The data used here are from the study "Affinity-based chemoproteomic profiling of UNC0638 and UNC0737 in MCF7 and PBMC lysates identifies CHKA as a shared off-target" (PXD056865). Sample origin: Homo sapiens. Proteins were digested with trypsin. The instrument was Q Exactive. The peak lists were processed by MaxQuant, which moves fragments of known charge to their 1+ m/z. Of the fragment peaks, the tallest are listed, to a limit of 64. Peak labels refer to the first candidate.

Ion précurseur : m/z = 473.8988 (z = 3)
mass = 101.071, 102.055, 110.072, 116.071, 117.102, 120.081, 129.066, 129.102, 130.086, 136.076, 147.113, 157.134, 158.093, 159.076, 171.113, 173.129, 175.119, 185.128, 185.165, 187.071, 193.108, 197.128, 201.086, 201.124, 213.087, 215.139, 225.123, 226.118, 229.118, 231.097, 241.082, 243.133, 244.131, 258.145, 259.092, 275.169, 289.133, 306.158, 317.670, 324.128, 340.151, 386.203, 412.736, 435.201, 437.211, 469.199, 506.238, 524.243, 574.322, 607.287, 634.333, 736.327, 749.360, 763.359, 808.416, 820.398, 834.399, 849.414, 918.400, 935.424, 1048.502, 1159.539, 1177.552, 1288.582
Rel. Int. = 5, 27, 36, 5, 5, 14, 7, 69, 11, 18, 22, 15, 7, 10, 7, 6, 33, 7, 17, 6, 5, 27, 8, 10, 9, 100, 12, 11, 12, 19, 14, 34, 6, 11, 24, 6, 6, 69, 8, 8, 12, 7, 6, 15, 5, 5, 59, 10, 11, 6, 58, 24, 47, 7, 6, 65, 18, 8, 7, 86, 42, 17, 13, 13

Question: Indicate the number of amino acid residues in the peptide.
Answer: 12 residues long.

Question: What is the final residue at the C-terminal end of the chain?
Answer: It is arginine (R).

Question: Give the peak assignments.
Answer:
mz,ion
102.055,immonium E
158.093,y1-NH3
159.076,int(DA-CO)
175.119,y1
187.071,int(DA)
201.086,int(AE)
201.124,int(LD-CO)
215.139,a2
225.123,b2-H2O
229.118,int(LD)
231.097,int(EE-CO)
241.082,int(EE-H2O)
243.133,b2
259.092,int(EE)
289.133,y2-NH3
306.158,y2
317.670,y5++
386.203,int(ADKA)
435.201,y3
506.238,y4
634.333,y5
749.360,y6
820.398,y7
918.400,y8-NH3
935.424,y8
1048.502,y9
1159.539,y10-H2O
1177.552,y10
1288.582,y11-H2O

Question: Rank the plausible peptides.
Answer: LEELDADKAEMR (confident, 99%)

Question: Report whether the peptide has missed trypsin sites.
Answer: The missed-cleavage count is 1, with no cut after K8.

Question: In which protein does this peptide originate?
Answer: ATP-binding cassette sub-family F member 2 (ABCF2, Q9UG63), residues 196 to 207.

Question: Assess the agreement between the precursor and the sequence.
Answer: The m/z should be 473.8977 in theory, so the error is +2.4 ppm.

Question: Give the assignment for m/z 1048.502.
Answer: m/z 1048.502: y9, the last 9 residues (LDADKAEMR), charge 1+.